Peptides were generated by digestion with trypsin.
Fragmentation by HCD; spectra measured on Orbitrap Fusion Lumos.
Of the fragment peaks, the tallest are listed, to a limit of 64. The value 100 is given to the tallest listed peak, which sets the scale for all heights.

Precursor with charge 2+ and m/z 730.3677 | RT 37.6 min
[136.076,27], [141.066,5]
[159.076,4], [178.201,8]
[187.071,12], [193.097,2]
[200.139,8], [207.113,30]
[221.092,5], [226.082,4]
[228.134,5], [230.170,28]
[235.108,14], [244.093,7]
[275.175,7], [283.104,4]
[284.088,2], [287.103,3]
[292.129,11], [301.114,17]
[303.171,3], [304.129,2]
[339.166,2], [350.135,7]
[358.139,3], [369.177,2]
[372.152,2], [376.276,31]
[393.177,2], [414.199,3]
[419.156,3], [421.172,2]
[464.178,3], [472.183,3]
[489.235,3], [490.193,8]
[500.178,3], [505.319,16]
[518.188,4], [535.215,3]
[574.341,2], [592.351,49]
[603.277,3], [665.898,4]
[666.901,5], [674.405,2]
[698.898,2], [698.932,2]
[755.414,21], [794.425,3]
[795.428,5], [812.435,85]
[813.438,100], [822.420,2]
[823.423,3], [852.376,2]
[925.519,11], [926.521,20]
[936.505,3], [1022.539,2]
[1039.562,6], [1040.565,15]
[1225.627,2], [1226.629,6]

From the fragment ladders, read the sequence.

Precursor m/z 730.3677, charge 2+, neutral mass 1458.721 Da.

From the C-terminus, the y series, with water plus one proton (19.018) as its origin:
y1 376.276: +357.258 = K(+229.16)
y2 505.319: +129.043 = E
y3 592.351: +87.032 = S
y4 755.414: +163.063 = Y
y5 812.435: +57.021 = G
y6 925.519: +113.084 = L/I
y7 1039.562: +114.043 = N
y? 1225.627: +186.065 = possibly W, or A + D, or E + G
Gap from the last y ion to MH+: 234.10 = possibly A + Y, or F + S, or H + P

b series | from N-terminus | start H+ (1.007):
b2 235.108: +234.101 = possibly A + Y, or F + S, or H + P
b3 292.129: +57.021 = G
b4 421.172: +129.043 = E
b5 535.215: +114.043 = N

Putting the steps together: [234.101]GENLGYSEK[+229.1629]. This is not a full sequence. L stands for leucine or isoleucine, which have the same mass.

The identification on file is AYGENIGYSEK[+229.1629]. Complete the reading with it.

The gap of 234.101 is AY, calculated 234.100.
Calculated mass 1458.719 Da; observed 1458.721 Da.

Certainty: 99%
Peak identities:
mz,ion
136.076,Y immonium
159.076,int. GE-CO
187.071,int. GE
193.097,int. YG-CO
200.139,int. NI-CO
207.113,a2+
221.092,int. YG
226.082,int. EN-H2O
228.134,int. NI
230.170,cleaved tag
235.108,b2+
244.093,int. EN
283.104,int. GEN-H2O
292.129,b3+
301.114,int. GEN
350.135,int. YGE
376.276,y1+
393.177,a4+
414.199,int. GENI
421.172,b4+
464.178,int. YGEN
505.319,y2+
518.188,b5-NH3+
535.215,b5+
574.341,y3-H2O+
592.351,y3+
755.414,y4+
794.425,y5-H2O+
812.435,y5+
925.519,y6+
1022.539,y7-NH3+
1039.562,y7+
1225.627,y9+